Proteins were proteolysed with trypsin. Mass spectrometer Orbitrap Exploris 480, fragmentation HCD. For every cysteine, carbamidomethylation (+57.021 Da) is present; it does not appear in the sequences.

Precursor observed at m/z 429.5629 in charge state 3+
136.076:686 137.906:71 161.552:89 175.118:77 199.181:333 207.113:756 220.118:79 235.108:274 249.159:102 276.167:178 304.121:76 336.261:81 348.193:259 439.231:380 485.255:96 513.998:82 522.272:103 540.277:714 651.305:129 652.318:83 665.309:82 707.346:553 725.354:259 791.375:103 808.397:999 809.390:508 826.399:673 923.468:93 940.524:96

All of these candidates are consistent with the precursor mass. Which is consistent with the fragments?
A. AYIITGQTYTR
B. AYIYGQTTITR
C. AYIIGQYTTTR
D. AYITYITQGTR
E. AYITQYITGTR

AYIITGQTYTR (A).

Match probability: 99%
Ion assignments: 136.076: imm(Y) | 175.118: y1 | 207.113: a2 | 220.118: y3++ | 235.108: b2 | 276.167: y2 | 348.193: b3 | 439.231: y3 | 522.272: y4-H2O | 540.277: y4 | 651.305: y5-NH3 | 707.346: y6-H2O | 725.354: y6 | 808.397: y7-H2O | 809.390: y7-NH3 | 826.399: y7